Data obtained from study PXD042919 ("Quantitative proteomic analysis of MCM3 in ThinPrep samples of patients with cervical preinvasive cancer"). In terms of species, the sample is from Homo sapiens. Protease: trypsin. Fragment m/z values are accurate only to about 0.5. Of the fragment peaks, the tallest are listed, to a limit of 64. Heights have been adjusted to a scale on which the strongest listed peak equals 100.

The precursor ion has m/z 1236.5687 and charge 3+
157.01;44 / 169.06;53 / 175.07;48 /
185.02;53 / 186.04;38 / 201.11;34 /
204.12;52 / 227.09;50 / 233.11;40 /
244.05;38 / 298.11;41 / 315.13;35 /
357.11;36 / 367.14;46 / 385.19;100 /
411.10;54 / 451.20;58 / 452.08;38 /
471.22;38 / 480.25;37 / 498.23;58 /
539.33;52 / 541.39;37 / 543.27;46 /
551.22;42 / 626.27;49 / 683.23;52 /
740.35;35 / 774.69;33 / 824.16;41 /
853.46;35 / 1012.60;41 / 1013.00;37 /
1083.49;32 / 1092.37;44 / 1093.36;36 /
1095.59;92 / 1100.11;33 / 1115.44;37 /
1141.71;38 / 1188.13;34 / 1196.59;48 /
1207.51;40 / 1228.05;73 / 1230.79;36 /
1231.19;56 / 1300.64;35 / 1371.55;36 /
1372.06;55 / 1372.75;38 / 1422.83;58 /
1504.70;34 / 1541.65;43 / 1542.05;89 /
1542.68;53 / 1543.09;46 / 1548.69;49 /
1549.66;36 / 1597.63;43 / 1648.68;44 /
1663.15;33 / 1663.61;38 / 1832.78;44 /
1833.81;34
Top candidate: SPAELQGGQVDLTGATC(+57.02)PYTLSNMTYKEEDFER (strong)
Modifications: carbamidomethylation on C17
Molecular formula: C158H243N41O58S2
Precursor error: +2.0 ppm
Intensity explained: 31%
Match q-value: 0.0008
Protein's organism: Homo sapiens
Neutral mass: 3706.684 Da
Assigned peaks: 385.19 [b_4] | 1542.05 [y_27^2] | 451.20 [y_3] | 498.23 [b_5] | 185.02 [b_2] | 683.23 [b_7] | 626.27 [b_6] | 1548.69 [y_12] | 175.07 [y_1] | 367.14 [b_4-H2O] | 157.01 [a_2 or y_1-H2O] | 1092.37 [y_17^2] | 1115.44 [y_8] | 480.25 [b_5-H2O] | 1371.55 [y_23^2] | 1230.79 [parent-H2O^3] | 1549.66 [y_12+i] | 740.35 [b_8]